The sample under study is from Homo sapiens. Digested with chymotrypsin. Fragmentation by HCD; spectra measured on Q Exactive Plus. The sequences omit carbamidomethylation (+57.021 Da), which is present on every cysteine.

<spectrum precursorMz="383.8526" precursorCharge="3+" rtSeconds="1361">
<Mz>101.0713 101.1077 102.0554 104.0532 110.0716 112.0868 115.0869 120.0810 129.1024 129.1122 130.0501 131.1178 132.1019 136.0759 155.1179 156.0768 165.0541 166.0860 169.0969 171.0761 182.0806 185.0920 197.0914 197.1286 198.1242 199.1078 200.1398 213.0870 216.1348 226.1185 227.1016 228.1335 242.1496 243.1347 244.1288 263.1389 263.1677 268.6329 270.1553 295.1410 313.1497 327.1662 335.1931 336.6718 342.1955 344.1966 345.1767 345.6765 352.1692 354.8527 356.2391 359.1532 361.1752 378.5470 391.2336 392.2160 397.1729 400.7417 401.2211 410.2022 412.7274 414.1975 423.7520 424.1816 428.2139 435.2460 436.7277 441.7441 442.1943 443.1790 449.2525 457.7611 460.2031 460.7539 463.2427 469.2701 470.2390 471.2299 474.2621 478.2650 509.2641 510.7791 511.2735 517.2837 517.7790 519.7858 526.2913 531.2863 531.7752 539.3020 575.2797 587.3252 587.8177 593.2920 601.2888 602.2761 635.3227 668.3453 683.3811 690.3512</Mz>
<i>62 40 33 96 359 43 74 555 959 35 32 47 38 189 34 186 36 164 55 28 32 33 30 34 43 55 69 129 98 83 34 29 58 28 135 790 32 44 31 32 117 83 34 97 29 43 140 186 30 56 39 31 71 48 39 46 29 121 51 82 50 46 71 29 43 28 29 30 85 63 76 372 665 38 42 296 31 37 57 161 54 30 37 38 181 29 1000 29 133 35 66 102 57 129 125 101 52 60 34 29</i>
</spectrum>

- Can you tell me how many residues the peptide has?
  Peptide length = 10 residues.

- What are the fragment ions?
  166.0860 = y1 +F, 263.1389 = y2 +P, 391.2336 = y3 +K, 478.2650 = y4 +S, 593.2920 = y5 +D, 690.3512 = y6 +P, 345.6765 = y6^2, 244.1288 = b2 +KD, 345.1767 = b3 +T, 460.2031 = b4 +D, 575.2797 = y5-H2O, 336.6718 = y6-H2O^2, 226.1185 = b2-H2O, 227.1016 = b2-NH3, 327.1662 = b3-H2O, 442.1943 = b4-H2O, 443.1790 = b4-NH3, 101.1077 = a1, 216.1348 = a2, 428.2139 = int. PDSK, 120.0810 = immonium F

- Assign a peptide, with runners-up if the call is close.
  KDTDPDSKPF 99%

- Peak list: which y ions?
  y1, y2, y3, y4, y5 and y6.